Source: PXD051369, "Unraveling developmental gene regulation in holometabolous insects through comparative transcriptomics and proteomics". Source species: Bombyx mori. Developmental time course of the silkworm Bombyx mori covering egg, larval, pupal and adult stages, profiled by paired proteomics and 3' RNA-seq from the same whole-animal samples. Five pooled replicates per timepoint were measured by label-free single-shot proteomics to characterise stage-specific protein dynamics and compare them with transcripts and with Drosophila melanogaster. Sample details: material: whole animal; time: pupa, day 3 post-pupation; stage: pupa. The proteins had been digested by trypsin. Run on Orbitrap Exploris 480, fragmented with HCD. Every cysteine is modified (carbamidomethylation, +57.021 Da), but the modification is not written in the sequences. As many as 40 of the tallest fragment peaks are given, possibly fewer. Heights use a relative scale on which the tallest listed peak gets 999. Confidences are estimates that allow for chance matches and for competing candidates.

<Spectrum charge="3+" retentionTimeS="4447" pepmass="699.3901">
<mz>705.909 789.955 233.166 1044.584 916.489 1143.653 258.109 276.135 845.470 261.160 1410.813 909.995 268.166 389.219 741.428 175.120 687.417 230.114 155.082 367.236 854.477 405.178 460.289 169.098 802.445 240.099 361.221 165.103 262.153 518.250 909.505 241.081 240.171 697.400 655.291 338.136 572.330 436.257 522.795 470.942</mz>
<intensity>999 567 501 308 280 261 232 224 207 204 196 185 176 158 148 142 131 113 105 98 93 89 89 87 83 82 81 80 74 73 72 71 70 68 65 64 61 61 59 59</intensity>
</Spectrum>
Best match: IFQEPAPGIVKNDQVVVSR
Match confidence: very strong
Modified residues: none | Molecular formula: C94H154N26O28 | Monoisotopic mass: 2095.1426 Da | Mass error: +2.8 ppm | Bonds covered: 14 of 18 | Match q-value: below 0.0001 | From protein: Chymotrypsin inhibitor CI-8A (Q967V9) | Measured neutral mass: 2095.148 Da | Order not shown by the fragments: I1-F2, P7-I9, Q14-V15
Fragment annotation: 155.082 -> internal PG | 169.098 -> internal PA | 175.120 -> y1 | 230.114 -> internal QE-CO | 233.166 -> a2 | 240.099 -> internal QE-H2O | 258.109 -> internal QE | 261.160 -> b2 | 262.153 -> y2 | 268.166 -> internal PGI | 276.135 -> internal FQ | 361.221 -> y3 | 367.236 -> internal PGIV | 389.219 -> b3 | 405.178 -> internal FQE | 436.257 -> internal PAPGI | 460.289 -> y4 | 522.795 -> y9^2 | 572.330 -> y10^2 | 687.417 -> y6 | 697.400 -> y13-NH3^2 | 705.909 -> y13^2 | 741.428 -> y14^2 | 789.955 -> y15^2 | 802.445 -> y7 | 845.470 -> y16-H2O^2 | 854.477 -> y16^2 | 909.505 -> b17-NH3^2 | 909.995 -> y17-NH3^2 | 916.489 -> y8 | 1044.584 -> y9 | 1143.653 -> y10 | 1410.813 -> y13